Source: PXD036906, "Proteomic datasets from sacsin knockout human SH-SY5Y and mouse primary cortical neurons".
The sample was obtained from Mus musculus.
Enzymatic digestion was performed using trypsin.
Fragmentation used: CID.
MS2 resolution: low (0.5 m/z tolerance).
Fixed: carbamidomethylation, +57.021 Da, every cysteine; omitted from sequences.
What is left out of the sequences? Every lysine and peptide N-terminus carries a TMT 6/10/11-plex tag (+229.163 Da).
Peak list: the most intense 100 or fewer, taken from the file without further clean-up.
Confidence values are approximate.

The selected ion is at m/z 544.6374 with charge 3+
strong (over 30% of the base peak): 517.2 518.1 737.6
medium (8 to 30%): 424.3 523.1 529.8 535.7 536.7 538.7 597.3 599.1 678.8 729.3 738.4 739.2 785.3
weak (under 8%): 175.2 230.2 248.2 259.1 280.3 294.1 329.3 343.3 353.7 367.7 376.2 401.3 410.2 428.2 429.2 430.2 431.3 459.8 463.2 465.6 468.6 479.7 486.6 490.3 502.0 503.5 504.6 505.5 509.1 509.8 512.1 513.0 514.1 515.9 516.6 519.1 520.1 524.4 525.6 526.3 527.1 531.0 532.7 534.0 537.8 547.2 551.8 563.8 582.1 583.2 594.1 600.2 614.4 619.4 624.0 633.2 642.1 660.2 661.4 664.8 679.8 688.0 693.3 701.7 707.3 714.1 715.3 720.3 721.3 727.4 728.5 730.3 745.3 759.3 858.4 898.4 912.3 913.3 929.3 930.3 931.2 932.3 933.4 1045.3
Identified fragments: b5(2+) at 517.2 | y4 at 599.1 | y8(2+) at 523.1 | b3(2+) at 424.3 | b7(2+) at 678.8 | b8(2+) at 729.3 | parent-18(3+) at 538.7 | y6 at 785.3 | b6(2+) at 597.3 | b4(2+) at 459.8 | y1 at 175.2 | y4 M+1 at 600.2 | y7 at 898.4
Candidates, best first:
- KFIADCYTR | 99%
Error: -0.2 ppm
Cleavages seen: 8 of 8
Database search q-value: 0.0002
Measured neutral mass: 1630.890 Da
Residues the ladder does not order: none